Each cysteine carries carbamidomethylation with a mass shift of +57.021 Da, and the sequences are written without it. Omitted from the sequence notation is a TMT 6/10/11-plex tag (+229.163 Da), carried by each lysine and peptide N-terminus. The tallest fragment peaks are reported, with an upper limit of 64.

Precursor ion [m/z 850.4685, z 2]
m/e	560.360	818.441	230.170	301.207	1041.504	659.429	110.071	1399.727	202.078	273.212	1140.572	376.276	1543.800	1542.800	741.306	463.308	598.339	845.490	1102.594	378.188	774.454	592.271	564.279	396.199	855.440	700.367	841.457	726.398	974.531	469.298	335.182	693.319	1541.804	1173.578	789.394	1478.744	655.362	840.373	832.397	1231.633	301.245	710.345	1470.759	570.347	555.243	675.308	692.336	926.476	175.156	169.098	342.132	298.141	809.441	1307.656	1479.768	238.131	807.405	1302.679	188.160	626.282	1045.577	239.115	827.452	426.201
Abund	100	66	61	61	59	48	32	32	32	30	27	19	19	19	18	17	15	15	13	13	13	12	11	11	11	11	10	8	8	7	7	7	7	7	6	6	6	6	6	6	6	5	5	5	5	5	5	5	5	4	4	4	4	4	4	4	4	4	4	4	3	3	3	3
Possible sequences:
  APAEGAEADVPSK (confidence 99%)
Modifications: only the fixed ones
Elemental formula: C68[13C]8H124N16[15N]2O25
Calculated monoisotopic mass: 1698.9194 Da
Intensity explained: 64%
Precursor neutral mass: 1698.922 Da
Order not shown by the fragments: none
Peak labels: 560.360 = y3, 230.170 = whole tag, 301.207 = b1, 1041.504 = b9, 659.429 = y4, 1399.727 = y12, 273.212 = a1, 1140.572 = b10, 376.276 = y1, 463.308 = y2, 598.339 = b4, 845.490 = y6, 1102.594 = y9, 774.454 = y5, 855.440 = b7, 700.367 = y12++, 841.457 = prec-H2O++, 726.398 = b6, 974.531 = y7, 469.298 = b3, 655.362 = b5, 1231.633 = y10, 570.347 = a4, 555.243 = int. PAEGAE, 926.476 = b8, 169.098 = int. PA, 298.141 = int. PAE, 1302.679 = y11, 1045.577 = y8, 827.452 = a7, 426.201 = int. PAEGA

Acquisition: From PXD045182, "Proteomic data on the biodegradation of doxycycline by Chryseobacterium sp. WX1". The sample material stems from Chryseobacterium sp. P567. Conditions of this sample: strain: WX1; material: cells; time: 24 h; medium: doxycycline degradation medium. Digest: trypsin. Fragmentation was carried out by HCD, with Orbitrap Exploris 480 as the instrument.